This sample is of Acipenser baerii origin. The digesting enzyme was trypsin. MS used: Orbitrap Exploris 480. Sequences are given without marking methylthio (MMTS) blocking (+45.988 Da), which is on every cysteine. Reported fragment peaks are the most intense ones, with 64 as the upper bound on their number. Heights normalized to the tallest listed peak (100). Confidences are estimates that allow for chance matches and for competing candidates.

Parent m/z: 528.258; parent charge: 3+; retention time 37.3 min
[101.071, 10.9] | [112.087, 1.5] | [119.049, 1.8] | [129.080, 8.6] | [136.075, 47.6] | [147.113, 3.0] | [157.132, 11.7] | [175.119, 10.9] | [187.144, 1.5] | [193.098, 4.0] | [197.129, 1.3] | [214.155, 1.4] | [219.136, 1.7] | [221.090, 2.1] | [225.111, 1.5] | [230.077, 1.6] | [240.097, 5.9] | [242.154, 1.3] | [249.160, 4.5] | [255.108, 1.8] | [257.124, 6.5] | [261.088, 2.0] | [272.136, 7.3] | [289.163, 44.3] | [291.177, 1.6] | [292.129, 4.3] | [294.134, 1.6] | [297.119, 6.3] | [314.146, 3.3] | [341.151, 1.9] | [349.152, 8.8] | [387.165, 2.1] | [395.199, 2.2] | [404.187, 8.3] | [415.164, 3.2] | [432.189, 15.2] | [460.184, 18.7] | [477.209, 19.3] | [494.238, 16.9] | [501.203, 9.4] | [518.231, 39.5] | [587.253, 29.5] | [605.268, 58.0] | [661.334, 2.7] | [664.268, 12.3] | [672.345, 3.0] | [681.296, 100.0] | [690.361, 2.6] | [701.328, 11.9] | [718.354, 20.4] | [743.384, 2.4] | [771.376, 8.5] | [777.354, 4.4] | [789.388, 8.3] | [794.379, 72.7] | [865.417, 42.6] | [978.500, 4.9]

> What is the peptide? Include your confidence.
QQGYQIAIYNDNR, probability 99%

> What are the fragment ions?
101.071 = a1, 112.087 = immonium R-NH3, 136.075 = immonium Y, 175.119 = y1, 230.077 = internal ND, 240.097 = b2-NH3, 257.124 = b2, 272.136 = y2-NH3, 289.163 = y2, 292.129 = internal YQ, 297.119 = b3-NH3, 314.146 = b3, 341.151 = y5^2+, 349.152 = internal QGY, 387.165 = y3-NH3, 404.187 = y3, 460.184 = b4-NH3, 477.209 = b4, 501.203 = y4-NH3, 518.231 = y4, 587.253 = b5-H2O, 605.268 = b5, 664.268 = y5-NH3, 681.296 = y5, 690.361 = a6, 701.328 = b6-NH3, 718.354 = b6, 771.376 = b7-H2O, 777.354 = y6-NH3, 789.388 = b7, 794.379 = y6, 865.417 = y7, 978.500 = y8